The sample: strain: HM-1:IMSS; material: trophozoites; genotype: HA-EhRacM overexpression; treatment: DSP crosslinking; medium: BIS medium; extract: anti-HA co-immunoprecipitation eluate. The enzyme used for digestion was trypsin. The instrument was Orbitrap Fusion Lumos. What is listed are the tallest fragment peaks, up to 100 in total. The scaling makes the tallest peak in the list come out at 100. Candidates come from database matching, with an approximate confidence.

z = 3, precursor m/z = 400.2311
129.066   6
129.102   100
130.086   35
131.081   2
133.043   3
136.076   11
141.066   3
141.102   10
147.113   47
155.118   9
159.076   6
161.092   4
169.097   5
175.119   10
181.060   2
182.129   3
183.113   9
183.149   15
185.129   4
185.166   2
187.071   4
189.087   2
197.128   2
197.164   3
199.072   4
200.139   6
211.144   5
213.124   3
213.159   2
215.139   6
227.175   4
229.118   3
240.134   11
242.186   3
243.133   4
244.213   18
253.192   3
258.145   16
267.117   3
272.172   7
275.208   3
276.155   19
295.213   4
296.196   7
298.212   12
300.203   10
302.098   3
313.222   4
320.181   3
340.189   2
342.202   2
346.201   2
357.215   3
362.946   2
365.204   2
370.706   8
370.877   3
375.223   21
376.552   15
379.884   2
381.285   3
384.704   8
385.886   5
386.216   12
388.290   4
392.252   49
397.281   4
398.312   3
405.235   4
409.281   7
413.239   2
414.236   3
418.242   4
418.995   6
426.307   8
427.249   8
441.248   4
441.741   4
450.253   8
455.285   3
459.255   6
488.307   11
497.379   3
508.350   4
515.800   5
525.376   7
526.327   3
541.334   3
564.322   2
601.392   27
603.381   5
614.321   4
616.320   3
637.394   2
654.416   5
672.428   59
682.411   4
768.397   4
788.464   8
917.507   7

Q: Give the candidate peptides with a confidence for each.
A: APIEGQSQLKK, secure, 99%

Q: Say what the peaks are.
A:
ion	m/z
y(1)-H2O	129.102
y(1)-NH3	130.086
a(2)	141.102
y(1)	147.113
b(2)	169.097
y(2)	275.208
y(6)-H2O²⁺	357.215
y(10)³⁺	376.552
y(7)-NH3²⁺	386.216
y(3)	388.290
y(8)-H2O²⁺	450.253
y(8)²⁺	459.255
y(9)²⁺	515.800
y(10)²⁺	564.322
y(5)	603.381
y(7)	788.464
y(8)	917.507
Probably mixed in: KALIVEK, 2+, precursor 400.77. Ions: b(2) 200.139, y(2) 276.155, b(3) 313.222, y(3) 375.223, b(4) 426.307, y(4) 488.307, b(5) 525.376, y(5) 601.392, b(6) 654.416, y(6) 672.428